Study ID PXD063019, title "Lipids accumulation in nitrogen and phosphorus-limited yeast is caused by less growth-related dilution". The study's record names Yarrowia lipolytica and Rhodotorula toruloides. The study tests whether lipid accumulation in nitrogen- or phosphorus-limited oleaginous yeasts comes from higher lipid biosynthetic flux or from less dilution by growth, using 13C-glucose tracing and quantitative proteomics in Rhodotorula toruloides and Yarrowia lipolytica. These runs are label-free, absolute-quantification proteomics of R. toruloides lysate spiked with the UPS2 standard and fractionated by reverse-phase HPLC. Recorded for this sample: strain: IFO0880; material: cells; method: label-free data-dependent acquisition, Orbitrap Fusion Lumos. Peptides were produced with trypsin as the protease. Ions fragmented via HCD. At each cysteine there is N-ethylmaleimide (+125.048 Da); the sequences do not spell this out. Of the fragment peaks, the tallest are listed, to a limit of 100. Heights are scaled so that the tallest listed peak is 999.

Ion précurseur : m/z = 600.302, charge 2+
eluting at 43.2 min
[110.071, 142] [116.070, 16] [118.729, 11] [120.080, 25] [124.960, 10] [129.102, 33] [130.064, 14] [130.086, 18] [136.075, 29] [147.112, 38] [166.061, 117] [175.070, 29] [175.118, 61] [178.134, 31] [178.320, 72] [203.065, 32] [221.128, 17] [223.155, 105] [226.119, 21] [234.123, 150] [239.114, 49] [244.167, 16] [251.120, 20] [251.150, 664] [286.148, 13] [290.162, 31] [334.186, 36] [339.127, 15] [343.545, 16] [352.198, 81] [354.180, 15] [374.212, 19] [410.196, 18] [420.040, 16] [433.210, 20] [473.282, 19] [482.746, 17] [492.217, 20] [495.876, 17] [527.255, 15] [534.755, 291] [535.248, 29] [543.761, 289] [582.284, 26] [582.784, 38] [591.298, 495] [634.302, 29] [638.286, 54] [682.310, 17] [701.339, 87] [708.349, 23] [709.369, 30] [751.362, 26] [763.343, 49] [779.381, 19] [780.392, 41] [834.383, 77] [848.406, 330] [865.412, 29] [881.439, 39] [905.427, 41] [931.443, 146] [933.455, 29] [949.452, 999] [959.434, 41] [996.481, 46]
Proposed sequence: LHTFCVAQR (prob. 0.99)
Precursor neutral mass: 1198.589 Da
Assigned peaks: 110.07 (imm(H)); 120.08 (imm(F)); 175.12 (y_1); 223.16 (a_2); 239.11 (internal-HT); 251.15 (b_2); 286.15 (y_2-NH3); 334.19 (b_3-H2O); 352.20 (b_3); 374.21 (y_3); 473.28 (y_4); 534.76 (y_8-H2O²⁺); 535.25 (y_8-NH3²⁺); 543.76 (y_8²⁺); 591.30 (prec-H2O²⁺); 701.34 (y_5); 848.41 (y_6); 931.44 (y_7-H2O); 949.45 (y_7)